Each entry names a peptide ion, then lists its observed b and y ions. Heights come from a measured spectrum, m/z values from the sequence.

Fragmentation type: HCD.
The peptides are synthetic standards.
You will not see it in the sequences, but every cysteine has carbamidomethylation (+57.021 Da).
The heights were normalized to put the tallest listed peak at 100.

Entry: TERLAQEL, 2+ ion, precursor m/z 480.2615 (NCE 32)
132.10 48 y1
231.10 7 b2
250.65 1 b4²⁺
261.14 4 y2
286.16 5 b5²⁺
350.19 6 b6²⁺
387.20 20 b3
389.20 1 y3
414.71 3 b7²⁺
500.28 14 b4
571.32 61 b5
699.38 100 b6
729.43 11 y6
828.42 54 b7
858.47 3 y7

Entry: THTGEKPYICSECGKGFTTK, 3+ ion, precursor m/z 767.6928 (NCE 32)
147.11 10 y1
239.11 100 b2
248.16 10 y2
340.16 16 b3
349.21 9 y3
514.26 11 b9²⁺
526.23 12 b5
553.30 9 y5
637.78 7 y11²⁺
637.80 7 b11²⁺
654.32 5 b6
694.32 6 y12²⁺
738.41 9 y7
824.38 14 y14²⁺
888.43 7 y15²⁺
898.45 11 y8
952.95 5 y16²⁺
981.46 23 y17²⁺
1027.49 16 y9
1031.98 59 y18²⁺
1114.52 19 y10
1274.55 20 y11
1387.63 10 y12
1647.75 16 y14

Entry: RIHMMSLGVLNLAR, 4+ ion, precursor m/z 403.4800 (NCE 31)
175.12 47 y1
180.12 2 y3²⁺
204.13 4 b3²⁺
246.16 31 y2
269.65 13 b4²⁺
270.19 2 b2
335.17 16 b5²⁺
359.24 34 y3
378.69 45 b6²⁺
407.25 19 b3
435.23 9 b7²⁺
463.74 72 b8²⁺
473.28 100 y4
513.27 4 b9²⁺
538.29 15 b4
586.37 18 y5
669.33 10 b5
756.36 20 b6
926.47 57 b8
1025.54 9 b9

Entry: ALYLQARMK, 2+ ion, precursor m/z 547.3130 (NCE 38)
147.11 89 y1
185.13 41 b2
278.15 11 y2
348.19 10 b3
373.72 10 y6²⁺
434.25 14 y3
455.25 13 y7²⁺
505.29 20 y4
633.35 100 y5
746.43 82 y6
909.50 95 y7

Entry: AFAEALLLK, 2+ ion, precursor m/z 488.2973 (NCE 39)
147.11 55 y1
219.11 100 b2
260.20 67 y2
290.15 9 b3
373.28 45 y3
419.19 5 b4
486.36 17 y4
557.40 31 y5
686.44 33 y6
757.48 73 y7
904.55 2 y8

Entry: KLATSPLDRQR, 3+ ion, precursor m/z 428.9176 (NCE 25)
175.12 2 y1
230.14 5 y3²⁺
242.19 4 b2
303.18 1 y2
313.22 1 b3
392.72 1 y6²⁺
436.24 2 y7²⁺
459.28 2 y3
486.76 11 y8²⁺
501.30 1 b5
522.28 95 y9²⁺
555.82 1 b10²⁺
578.83 100 y10²⁺
826.47 1 b8

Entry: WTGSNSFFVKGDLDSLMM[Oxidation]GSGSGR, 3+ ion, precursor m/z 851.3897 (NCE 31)
175.12 42 y1
232.14 8 y2
288.13 43 b2
319.17 10 y3
334.15 7 y7²⁺
376.19 21 y4
399.67 15 y8²⁺
463.23 20 y5
520.25 100 y6
667.28 73 y7
763.85 26 y15²⁺
780.33 7 b7
798.32 54 y8
813.38 12 y16²⁺
886.92 8 y17²⁺
911.41 20 y9
960.45 8 y18²⁺
998.44 30 y10
1113.47 14 y11
1133.02 24 y22²⁺
1183.54 14 y23²⁺
1226.55 9 y12
1398.60 38 y14
1526.69 11 y15
1625.76 10 y16